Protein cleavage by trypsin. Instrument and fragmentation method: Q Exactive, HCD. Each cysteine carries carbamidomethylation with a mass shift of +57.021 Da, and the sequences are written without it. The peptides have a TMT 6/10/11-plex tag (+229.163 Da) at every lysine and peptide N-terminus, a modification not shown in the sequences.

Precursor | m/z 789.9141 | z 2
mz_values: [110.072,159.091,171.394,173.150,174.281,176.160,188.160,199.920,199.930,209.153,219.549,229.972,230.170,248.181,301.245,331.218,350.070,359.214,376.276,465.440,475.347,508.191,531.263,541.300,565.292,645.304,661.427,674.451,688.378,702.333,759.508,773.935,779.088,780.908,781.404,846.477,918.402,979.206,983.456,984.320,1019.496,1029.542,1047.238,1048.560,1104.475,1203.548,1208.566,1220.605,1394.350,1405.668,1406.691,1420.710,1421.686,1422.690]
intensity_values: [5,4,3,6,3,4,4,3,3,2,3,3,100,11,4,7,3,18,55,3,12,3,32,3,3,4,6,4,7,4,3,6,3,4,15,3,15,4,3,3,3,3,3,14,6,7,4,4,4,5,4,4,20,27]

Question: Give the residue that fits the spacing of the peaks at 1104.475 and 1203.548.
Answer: The observed gap, 99.073, agrees with the residue mass of valine (V), 99.068.

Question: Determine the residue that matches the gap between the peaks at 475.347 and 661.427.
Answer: Observed 186.080, residue mass 186.079, matched to tryptophan (W).

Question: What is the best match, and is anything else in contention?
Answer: EGDNGSEWVK (0.99)

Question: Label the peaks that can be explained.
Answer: y1 (376.276); y2 (475.347); y3 (661.427); y7 (1048.560); y9 (1220.605); b1 (359.214); b3 (531.263); b4 (645.304); b5 (702.333); b7 (918.402); b8 (1104.475); b9 (1203.548); a1 (331.218); precursor-H2O++ (780.908); precursor-NH3++ (781.404); immonium W (159.091); whole tag (230.170)

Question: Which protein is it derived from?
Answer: IQ motif containing GTPase activating protein 1 (IQGAP1, A0A669CAF0), residues 646 to 655.